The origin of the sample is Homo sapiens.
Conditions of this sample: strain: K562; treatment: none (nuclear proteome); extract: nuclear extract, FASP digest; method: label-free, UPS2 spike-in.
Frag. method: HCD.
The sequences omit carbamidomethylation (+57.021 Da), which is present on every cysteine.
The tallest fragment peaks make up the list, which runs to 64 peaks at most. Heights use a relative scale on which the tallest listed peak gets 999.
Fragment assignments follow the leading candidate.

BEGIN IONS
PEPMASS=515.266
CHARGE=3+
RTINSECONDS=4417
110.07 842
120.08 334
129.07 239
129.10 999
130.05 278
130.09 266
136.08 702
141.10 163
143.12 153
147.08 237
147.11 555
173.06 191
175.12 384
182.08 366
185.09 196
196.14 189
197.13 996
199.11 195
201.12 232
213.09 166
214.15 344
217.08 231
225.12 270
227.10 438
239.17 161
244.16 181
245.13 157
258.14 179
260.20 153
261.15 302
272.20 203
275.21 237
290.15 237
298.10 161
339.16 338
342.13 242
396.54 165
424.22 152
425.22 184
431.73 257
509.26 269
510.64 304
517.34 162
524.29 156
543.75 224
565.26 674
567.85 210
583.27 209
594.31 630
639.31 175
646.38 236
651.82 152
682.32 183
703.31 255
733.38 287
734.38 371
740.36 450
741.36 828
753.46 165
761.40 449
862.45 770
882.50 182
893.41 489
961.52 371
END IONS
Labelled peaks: y1 147.11; y2 275.21; y4 517.34; y5 646.38; y6 761.40; y7 862.45; y7²⁺ 431.73; y8 961.52; y10²⁺ 594.31; y10³⁺ 396.54; y11²⁺ 651.82; b5 583.27; y1-H2O 129.10; y1-NH3 130.09; b2-NH3 225.12; b3-H2O 339.16; b5-H2O 565.26; a2 214.15; precursor-H2O³⁺ 509.26; internal DPE 342.13
Best hit: QIDPEVTDEEIKK [confident, 99%]
Mods: none; Calculated mass: 1542.7777 Da; Intensity explained: 37%; Protein: DnaJ homolog subfamily C member 8 (DNAJC8, O75937); Position in protein: 63-75; Organism: Homo sapiens